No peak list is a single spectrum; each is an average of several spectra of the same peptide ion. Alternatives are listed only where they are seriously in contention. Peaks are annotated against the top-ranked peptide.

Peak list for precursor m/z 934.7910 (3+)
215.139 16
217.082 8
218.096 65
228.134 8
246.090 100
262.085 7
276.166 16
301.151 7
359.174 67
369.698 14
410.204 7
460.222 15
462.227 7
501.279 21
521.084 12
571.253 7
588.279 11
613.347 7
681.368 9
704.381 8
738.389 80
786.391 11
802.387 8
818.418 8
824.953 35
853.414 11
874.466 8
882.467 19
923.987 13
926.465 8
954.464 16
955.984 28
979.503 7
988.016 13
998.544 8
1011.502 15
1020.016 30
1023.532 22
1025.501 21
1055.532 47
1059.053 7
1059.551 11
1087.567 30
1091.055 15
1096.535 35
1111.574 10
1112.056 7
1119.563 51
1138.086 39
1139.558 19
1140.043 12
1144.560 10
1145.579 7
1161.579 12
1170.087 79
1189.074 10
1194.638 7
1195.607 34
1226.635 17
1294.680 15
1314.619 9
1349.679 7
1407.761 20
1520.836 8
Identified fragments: 276.17 y2, 501.28 y4, 786.39 y6, 246.09 b2, 359.17 b3, 460.22 b4, 588.28 b6, 926.47 y18-NH3²⁺, 571.25 b6-NH3, 218.10 a2, 301.15 internal TGAA
Interpretation: NMITGAAQM(ox)DGAILVVAATDGPM(cam)PQTR
ID confidence: 40%
Other contenders: NMITGAAQM(ox)D(cam)GAILVVAATDGPMPQTR (prob. 35%); NMITGAAQMDGAILVVAATD(cam)GPM(ox)PQTR (prob. 10%); NMITGAAQM(ox)DGAILVVAATD(cam)GPMPQTR (prob. 5%)

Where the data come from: Derived from Escherichia coli. Fragmentation was carried out by HCD.